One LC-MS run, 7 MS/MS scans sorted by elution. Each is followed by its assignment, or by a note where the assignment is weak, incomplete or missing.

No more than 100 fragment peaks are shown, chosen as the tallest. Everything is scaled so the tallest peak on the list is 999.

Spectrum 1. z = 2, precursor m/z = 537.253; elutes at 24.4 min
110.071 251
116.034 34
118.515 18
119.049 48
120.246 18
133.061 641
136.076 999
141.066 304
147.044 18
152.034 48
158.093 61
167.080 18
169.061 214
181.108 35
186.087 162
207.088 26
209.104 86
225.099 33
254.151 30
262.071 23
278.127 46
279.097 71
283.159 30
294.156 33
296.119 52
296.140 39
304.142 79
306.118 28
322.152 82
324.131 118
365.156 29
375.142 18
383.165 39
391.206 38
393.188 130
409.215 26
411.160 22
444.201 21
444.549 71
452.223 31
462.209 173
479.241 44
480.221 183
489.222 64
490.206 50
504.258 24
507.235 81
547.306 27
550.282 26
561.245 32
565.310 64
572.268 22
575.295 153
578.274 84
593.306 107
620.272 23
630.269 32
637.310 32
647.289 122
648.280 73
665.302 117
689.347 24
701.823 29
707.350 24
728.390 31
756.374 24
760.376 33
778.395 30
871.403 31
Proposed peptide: ANPSHASLYN, probability 0.99
Modified residues: none; Calculated mass: 1072.4938 Da; Precursor neutral mass: 1072.491 Da
Peaks accounted for: {"imm. H": 110.07, "y1-NH3": 116.03, "y1": 133.06, "imm. Y": 136.08, "a2": 158.09, "b2-NH3": 169.06, "internal HA-CO": 181.11, "b2": 186.09, "internal SH-H2O": 207.09, "internal HA": 209.10, "internal SH": 225.10, "y2-NH3": 279.10, "y2": 296.12, "internal PSH-H2O": 304.14, "internal PSH": 322.15, "internal PSHA": 393.19, "y3": 409.22, "a5": 479.24, "internal PSHAS": 480.22, "b5-H2O": 489.22, "b5-NH3": 490.21, "b5": 507.24, "b6-NH3": 561.25, "b6": 578.27, "internal PSHASL": 593.31, "a7": 637.31, "b7-H2O": 647.29, "b7-NH3": 648.28, "b7": 665.30, "b8-H2O": 760.38, "b8": 778.40, "y8-NH3": 871.40}

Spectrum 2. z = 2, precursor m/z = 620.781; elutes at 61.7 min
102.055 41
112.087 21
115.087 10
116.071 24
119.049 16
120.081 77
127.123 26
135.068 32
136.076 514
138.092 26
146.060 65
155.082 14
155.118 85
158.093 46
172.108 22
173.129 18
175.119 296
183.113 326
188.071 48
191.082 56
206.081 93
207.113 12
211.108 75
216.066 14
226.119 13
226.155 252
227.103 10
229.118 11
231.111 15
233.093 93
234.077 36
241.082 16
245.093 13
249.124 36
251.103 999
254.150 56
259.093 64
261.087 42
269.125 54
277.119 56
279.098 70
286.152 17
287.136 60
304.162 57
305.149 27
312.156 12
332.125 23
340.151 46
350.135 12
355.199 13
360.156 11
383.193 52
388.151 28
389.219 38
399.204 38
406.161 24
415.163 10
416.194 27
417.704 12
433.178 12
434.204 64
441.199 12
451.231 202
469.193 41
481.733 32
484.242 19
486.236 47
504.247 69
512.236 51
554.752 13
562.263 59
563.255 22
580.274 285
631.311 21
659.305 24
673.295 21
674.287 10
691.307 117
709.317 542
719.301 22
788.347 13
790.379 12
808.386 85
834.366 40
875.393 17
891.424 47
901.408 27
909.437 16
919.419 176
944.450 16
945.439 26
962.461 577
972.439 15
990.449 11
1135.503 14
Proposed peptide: DYAT(-h2o)VEEFER, probability 0.90
Modified residues: dehydration on T4; Calculated mass: 1239.5408 Da; Precursor neutral mass: 1239.547 Da
Peaks accounted for: {"imm. E": 102.06, "imm. R-NH3": 112.09, "imm. F": 120.08, "imm. Y": 136.08, "internal AT(-h2o)": 155.08, "internal T(-h2o)V-CO": 155.12, "y1-NH3": 158.09, "y1": 175.12, "internal T(-h2o)V": 183.11, "internal VE-H2O": 211.11, "internal VE": 229.12, "internal EE-H2O": 241.08, "internal EF-CO": 249.12, "a2": 251.10, "internal AT(-h2o)V": 254.15, "internal EE": 259.09, "b2-H2O": 261.09, "internal EF": 277.12, "b2": 279.10, "y2-H2O": 286.15, "y2-NH3": 287.14, "y2": 304.16, "internal T(-h2o)VE": 312.16, "b3-H2O": 332.13, "b3": 350.14, "internal AT(-h2o)VE": 383.19, "internal EEF-H2O": 388.15, "internal EEF": 406.16, "b4-H2O": 415.16, "y3-NH3": 434.20, "internal T(-h2o)VEE": 441.20, "y3": 451.23, "y8++": 481.73, "y9-NH3++": 554.75, "y4-H2O": 562.26, "y4": 580.27, "y5-H2O": 691.31, "y5": 709.32, "y6-H2O": 790.38, "y6": 808.39, "y7": 891.42, "y8-H2O": 944.45, "y8-NH3": 945.44, "y8": 962.46}

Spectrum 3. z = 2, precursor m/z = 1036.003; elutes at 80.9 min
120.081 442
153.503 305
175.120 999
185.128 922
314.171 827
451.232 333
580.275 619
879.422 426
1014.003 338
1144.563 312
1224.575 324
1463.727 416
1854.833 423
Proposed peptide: LAELTERDYATVEEFER, probability 0.90
Modified residues: none; Calculated mass: 2069.9906 Da; Precursor neutral mass: 2069.991 Da
Peaks accounted for: {"imm. F": 120.08, "y1": 175.12, "b2": 185.13, "b3": 314.17, "y3": 451.23, "y4": 580.28, "y14++": 879.42, "b10-H2O": 1144.56}

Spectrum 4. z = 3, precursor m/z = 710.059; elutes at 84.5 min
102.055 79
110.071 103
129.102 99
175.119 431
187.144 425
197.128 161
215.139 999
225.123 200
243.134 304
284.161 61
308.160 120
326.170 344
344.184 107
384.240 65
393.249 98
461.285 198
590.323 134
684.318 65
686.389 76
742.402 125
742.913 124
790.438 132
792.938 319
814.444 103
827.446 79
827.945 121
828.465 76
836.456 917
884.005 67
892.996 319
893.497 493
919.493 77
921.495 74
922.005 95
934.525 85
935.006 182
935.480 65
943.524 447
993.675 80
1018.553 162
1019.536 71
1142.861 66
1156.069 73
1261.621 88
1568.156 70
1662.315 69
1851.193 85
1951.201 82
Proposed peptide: ELTLSTID(-h2o)RVVETVETGKR, probability 0.80; or another sequence or form, probability 0.20
Precursor neutral mass: 2127.155 Da
Peaks accounted for: {"a1": 102.06, "y1": 175.12, "a2": 215.14, "b2-H2O": 225.12, "b2": 243.13, "b3-H2O": 326.17, "b3": 344.18, "y4": 461.29, "y5": 590.32, "y13++": 742.40, "y7": 790.44, "y14++": 792.94, "y15-H2O++": 827.45, "y15-NH3++": 827.95, "y15++": 836.46, "y16-H2O++": 884.01, "y16++": 893.00, "y16++ isotope": 893.50, "y8": 919.49, "y17-H2O++": 934.53, "y17-NH3++": 935.01, "y17++": 943.52, "y9": 1018.55}

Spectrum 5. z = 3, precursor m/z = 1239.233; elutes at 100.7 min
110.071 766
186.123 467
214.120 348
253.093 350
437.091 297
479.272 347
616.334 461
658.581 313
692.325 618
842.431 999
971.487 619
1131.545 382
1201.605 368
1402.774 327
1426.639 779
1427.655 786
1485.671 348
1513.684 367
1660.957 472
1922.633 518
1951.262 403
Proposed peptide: NVTHN(deam)GSGHILHDLFWQNMSPEGGDEPEGALAER, probability 0.60; or another sequence or form, probability 0.40
Precursor neutral mass: 3714.677 Da
Peaks accounted for: {"imm. H": 110.07, "a2": 186.12, "b2": 214.12, "internal HN(deam)": 253.09, "y6": 616.33, "b13++": 692.33, "y8": 842.43, "y9": 971.49, "b11": 1131.55, "y14": 1426.64, "y15": 1513.68}

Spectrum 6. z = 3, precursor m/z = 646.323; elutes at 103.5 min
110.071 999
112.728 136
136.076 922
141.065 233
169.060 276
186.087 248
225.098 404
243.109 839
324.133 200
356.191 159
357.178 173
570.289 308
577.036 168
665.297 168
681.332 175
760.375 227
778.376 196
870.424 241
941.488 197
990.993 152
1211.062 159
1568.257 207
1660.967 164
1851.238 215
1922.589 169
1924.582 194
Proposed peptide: ANPSHASLYNALQDVLHS, probability 0.90
Modified residues: none; Calculated mass: 1935.9439 Da; Precursor neutral mass: 1935.947 Da
Peaks accounted for: {"imm. H": 110.07, "imm. Y": 136.08, "b2-NH3": 169.06, "b2": 186.09, "y2-H2O": 225.10, "y2": 243.11, "y3": 356.19, "internal LQD": 357.18, "y5": 570.29, "b7": 665.30, "y6-NH3": 681.33, "b8-H2O": 760.38, "b8": 778.38}

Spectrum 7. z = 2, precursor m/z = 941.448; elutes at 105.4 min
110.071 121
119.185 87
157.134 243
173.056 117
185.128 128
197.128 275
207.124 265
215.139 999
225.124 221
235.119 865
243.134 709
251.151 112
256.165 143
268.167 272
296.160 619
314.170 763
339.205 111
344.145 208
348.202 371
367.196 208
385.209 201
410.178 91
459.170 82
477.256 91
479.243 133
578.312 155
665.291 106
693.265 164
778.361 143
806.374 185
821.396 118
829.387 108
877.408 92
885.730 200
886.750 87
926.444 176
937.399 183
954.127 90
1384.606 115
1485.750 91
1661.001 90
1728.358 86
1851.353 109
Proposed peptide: ELAAIDDVEPHLMVDGAS, probability 0.90
Modified residues: none; Calculated mass: 1880.8826 Da; Precursor neutral mass: 1880.881 Da
Peaks accounted for: {"imm. H": 110.07, "internal LA-CO": 157.13, "internal DG": 173.06, "internal LA": 185.13, "internal PH-CO": 207.12, "a2": 215.14, "b2-H2O": 225.12, "internal PH": 235.12, "b2": 243.13, "internal HL": 251.15, "internal LAA": 256.17, "b3-H2O": 296.16, "b3": 314.17, "internal IDD": 344.15, "internal PHL": 348.20, "b4-H2O": 367.20, "b4": 385.21, "internal DDVE": 459.17, "internal PHLM": 479.24, "internal PHLMV": 578.31, "y8": 829.39, "y9": 926.44, "y13": 1384.61}

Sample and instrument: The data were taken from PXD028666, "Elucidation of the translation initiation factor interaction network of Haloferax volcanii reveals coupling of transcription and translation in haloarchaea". The sample was taken from Haloferax volcanii. The study maps the protein-protein interaction network of archaeal translation initiation factors and RNA polymerase subunits in Haloferax volcanii. N-terminally His6-tagged baits were overproduced in deletion or wild-type strains, affinity isolated under high salt, and co-isolated proteins identified by LC-MS/MS, with DHFR-overproducing and empty-vector strains as negative controls, in three biological replicates. Proteins were proteolysed with trypsin. Instrument: LTQ Orbitrap Velos, HCD.